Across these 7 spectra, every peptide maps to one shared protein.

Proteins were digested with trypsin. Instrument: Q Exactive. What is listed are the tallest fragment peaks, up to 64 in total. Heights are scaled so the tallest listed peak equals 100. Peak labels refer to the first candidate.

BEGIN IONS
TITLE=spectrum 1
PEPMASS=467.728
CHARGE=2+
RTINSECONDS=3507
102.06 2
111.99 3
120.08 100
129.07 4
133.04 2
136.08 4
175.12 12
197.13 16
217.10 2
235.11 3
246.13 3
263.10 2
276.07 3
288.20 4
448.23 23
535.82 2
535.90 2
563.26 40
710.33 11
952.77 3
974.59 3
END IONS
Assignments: F immonium at 120.08, y4 at 563.26, y3 at 448.23, a2 at 197.13, y1 at 175.12, y5 at 710.33, y2 at 288.20, internal FD-28 at 235.11, internal DC[Carbamidomethyl] at 276.07, C(cam) immonium at 133.04, internal FD at 263.10
Ranked matches: {"[Gln->pyro-Glu]-QIFDC[Carbamidomethyl]IR": "99%"}

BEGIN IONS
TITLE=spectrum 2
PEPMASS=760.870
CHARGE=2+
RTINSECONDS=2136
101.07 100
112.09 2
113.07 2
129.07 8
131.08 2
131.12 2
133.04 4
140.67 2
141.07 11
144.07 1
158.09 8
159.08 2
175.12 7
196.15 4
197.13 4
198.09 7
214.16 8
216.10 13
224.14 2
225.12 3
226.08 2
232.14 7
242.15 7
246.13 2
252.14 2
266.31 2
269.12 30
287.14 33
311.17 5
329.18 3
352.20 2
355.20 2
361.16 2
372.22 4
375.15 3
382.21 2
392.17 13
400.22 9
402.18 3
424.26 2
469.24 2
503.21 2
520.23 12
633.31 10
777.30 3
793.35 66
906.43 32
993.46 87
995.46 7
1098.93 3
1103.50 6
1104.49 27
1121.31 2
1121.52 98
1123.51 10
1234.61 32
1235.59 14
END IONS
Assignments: y9 at 1121.52, y8 at 993.46, y6 at 793.35, b3 at 287.14, y10 at 1234.61, y7 at 906.43, b3-18 at 269.12, y9-17 at 1104.49, y3 at 392.17, internal SQ at 216.10, y4 at 520.23, b2-18 at 141.07, y5 at 633.31, b4 at 400.22, y1-17 at 158.09, internal QI-28 at 214.16, y2 at 232.14, internal QI at 242.15, internal SQ-18 at 198.09, y1 at 175.12, y9-18 at 1103.50, internal SQI-18 at 311.17, C(cam) immonium at 133.04, a4 at 372.22, internal SQI at 329.18, internal C[Carbamidomethyl]LQ at 402.18, y3-17 at 375.15, b2 at 159.08, y4-17 at 503.21, b4-18 at 382.21, R-17 immonium at 112.09, internal SIC[Carbamidomethyl] at 361.16, a2 at 131.08
Ranked matches: {"ASQIQSIC[Carbamidomethyl]LQC[Carbamidomethyl]GR": "99%"}

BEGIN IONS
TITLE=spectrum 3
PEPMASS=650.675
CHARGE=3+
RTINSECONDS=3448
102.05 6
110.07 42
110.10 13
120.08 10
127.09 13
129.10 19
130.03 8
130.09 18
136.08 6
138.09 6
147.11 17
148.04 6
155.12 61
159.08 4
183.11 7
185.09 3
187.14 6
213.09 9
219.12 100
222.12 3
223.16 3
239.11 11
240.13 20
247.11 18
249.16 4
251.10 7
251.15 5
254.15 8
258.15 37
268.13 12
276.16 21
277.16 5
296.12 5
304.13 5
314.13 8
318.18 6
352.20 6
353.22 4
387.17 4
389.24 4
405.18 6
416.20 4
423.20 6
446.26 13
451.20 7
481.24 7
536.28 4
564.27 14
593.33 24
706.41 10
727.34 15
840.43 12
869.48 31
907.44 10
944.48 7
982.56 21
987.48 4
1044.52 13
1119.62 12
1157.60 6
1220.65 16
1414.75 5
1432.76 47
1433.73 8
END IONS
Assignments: a2 at 219.12, y12 at 1432.76, H immonium at 110.07, y2-18 at 258.15, y7 at 869.48, y5 at 593.33, y2 at 276.16, y8 at 982.56, b3-64 at 240.13, y1-18 at 129.10, b2 at 247.11, y1-17 at 130.09, y1 at 147.11, y10 at 1220.65, internal PDTHLY at 727.34, y4 at 446.26, y9 at 1119.62, internal TH at 239.11, y6 at 706.41, F immonium at 120.08, internal PD at 213.09, internal PDT at 314.13, internal PDTH at 451.20, b2-64 at 183.11, internal YIFG at 481.24, Y immonium at 136.08, internal THL at 352.20, internal IFG at 318.18, E immonium at 102.05, b4 at 405.18, internal PDT-18 at 296.12, y12-18 at 1414.75, b3 at 304.13, internal LY at 277.16, internal HL at 251.15, b4-18 at 387.17, internal LY-28 at 249.16, internal GT at 159.08, y3 at 389.24, internal PD-28 at 185.09, internal HL-28 at 223.16
Ranked matches: {"M[Oxidation]VGTLPDTHLYIFGIEK": "99%"}

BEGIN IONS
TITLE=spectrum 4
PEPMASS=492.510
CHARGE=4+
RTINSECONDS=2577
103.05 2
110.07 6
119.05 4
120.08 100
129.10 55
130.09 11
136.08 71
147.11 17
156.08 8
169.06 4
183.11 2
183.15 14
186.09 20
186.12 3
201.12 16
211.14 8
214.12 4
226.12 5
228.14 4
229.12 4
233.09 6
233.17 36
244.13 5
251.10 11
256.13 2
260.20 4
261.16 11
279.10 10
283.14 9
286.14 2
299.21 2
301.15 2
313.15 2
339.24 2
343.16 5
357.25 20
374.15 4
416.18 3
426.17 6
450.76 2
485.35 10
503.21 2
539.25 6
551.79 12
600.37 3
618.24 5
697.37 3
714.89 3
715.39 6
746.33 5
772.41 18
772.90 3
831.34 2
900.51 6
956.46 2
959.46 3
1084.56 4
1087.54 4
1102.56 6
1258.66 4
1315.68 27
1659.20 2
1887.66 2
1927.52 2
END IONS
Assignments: F immonium at 120.08, Y immonium at 136.08, y1-18 at 129.10, a2 at 233.17, y13 at 1315.68, y3 at 357.25, y7 at 772.41, y1 at 147.11, internal DL-28 at 201.12, internal PI-28 at 183.15, y10^2+ at 551.79, b2 at 261.16, y1-17 at 130.09, internal YD-28 at 251.10, y4 at 485.35, internal YD at 279.10, internal PI at 211.14, y8 at 900.51, y10 at 1102.56, b4 at 539.25, internal FYD at 426.17, internal DK at 244.13, internal DLGG at 343.16, internal DL at 229.12, y12 at 1258.66, internal GGV at 214.12, y2 at 260.20, internal LGG at 228.14, y10-18 at 1084.56, internal KG at 186.12, y5 at 600.37, internal DKGD at 416.18, y14^2+ at 714.89, y8^2+ at 450.76, internal DLG at 286.14, internal DKG at 301.15, y3-18 at 339.24
Ranked matches: {"LFYDLGGVSDKGDDKPIK": "99%"}

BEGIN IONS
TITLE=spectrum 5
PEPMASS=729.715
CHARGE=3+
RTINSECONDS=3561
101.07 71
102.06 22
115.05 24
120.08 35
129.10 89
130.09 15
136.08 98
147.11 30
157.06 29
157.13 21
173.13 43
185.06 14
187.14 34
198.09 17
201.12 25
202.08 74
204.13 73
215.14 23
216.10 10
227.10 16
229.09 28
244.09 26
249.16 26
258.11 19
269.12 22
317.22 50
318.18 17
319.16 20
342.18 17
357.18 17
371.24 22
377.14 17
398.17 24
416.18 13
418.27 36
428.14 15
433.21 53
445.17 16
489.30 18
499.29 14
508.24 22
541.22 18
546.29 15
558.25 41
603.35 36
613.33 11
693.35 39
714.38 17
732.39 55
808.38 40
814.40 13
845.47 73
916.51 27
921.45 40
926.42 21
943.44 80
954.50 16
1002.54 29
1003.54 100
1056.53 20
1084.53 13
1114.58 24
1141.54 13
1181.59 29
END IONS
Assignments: y10 at 1003.54, y1-18 at 129.10, b8 at 943.44, b2 at 202.08, y2 at 204.13, y8 at 845.47, Q immonium at 101.07, y7 at 732.39, y3 at 317.22, b5 at 558.25, y4 at 418.27, y6 at 603.35, internal TL-28 at 187.14, y1 at 147.11, y9 at 916.51, internal NE at 244.09, y4-17^2+ at 201.12, y11-17 at 1114.58, internal TL at 215.14, E immonium at 102.06, b8-17 at 926.42, b9 at 1056.53, internal QE at 258.11, y5 at 489.30, b5-17 at 541.22, y7-18 at 714.38, internal ENL at 357.18, internal QS-18 at 198.09, b4 at 445.17, y1-17 at 130.09, b4-17 at 428.14, b2-17 at 185.06, internal LKQE at 499.29, b7 at 814.40, internal ENAT at 416.18, internal QS at 216.10
Ranked matches: {"SNENLKQEIQSALENATLGK": "99%"}

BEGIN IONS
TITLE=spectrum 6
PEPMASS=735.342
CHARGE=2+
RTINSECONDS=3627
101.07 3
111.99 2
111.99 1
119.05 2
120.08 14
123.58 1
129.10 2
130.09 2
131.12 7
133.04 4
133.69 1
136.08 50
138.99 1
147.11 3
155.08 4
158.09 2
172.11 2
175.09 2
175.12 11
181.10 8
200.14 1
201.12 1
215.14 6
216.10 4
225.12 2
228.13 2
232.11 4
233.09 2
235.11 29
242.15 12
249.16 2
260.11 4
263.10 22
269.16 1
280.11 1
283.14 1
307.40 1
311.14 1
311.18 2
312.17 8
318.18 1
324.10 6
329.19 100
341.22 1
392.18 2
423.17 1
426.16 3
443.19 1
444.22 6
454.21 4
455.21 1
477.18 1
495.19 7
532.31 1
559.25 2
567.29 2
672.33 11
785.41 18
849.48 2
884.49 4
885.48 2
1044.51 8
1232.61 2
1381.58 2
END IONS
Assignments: y3 at 329.19, Y immonium at 136.08, a2 at 235.11, b2 at 263.10, y7 at 785.41, F immonium at 120.08, y6 at 672.33, y1 at 175.12, y9 at 1044.51, y3-17 at 312.17, internal YC[Carbamidomethyl] at 324.10, y4 at 444.22, y8 at 884.49, internal C[Carbamidomethyl]V-28 at 232.11, C(cam) immonium at 133.04, internal C[Carbamidomethyl]V at 260.11, internal PG at 155.08, b3 at 426.16, y5 at 559.25, y3-18 at 311.18, y1-17 at 158.09, internal YC[Carbamidomethyl]V at 423.17, internal FY-28 at 283.14, internal FY at 311.14
Ranked matches: {"DFYC[Carbamidomethyl]VILDDPGR": "99%"}

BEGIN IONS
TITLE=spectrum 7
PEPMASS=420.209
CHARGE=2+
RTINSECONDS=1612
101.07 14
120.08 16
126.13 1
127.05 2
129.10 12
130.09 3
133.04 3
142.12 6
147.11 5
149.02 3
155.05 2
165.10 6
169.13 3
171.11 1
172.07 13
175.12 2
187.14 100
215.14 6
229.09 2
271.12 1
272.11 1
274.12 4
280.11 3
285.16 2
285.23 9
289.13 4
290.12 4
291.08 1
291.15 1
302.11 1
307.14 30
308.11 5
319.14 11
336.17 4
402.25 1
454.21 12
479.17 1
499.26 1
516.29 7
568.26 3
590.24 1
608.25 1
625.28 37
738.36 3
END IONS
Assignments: a2 at 187.14, y5 at 625.28, y2 at 307.14, F immonium at 120.08, internal GN at 172.07, y3 at 454.21, y1-18 at 129.10, internal GNF at 319.14, b2 at 215.14, internal FC[Carbamidomethyl] at 308.11, y1 at 147.11, y2-18 at 289.13, y2-17 at 290.12, C(cam) immonium at 133.04, y1-17 at 130.09, y4 at 568.26, internal FC[Carbamidomethyl]-28 at 280.11, y6 at 738.36, internal LGN at 285.16, internal LG at 171.11, y5-17 at 608.25, internal GNFC[Carbamidomethyl] at 479.17
Ranked matches: {"TLGNFC[Carbamidomethyl]K": "99%"}

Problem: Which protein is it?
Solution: (Fe-S)-binding protein (TPE_1245, S5ZU81, Treponema pedis).

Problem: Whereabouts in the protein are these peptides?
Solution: SNENLKQEIQSALENATLGK (2-21), TLGNFCK (22-28), MVGTLPDTHLYIFGIEK (222-238), DFYCVILDDPGR (288-299), QIFDCIR (310-316), ASQIQSICLQCGR (358-370), LFYDLGGVSDKGDDKPIK (589-606).

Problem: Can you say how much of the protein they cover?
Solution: Coverage by residue: 94 of 718 (13%).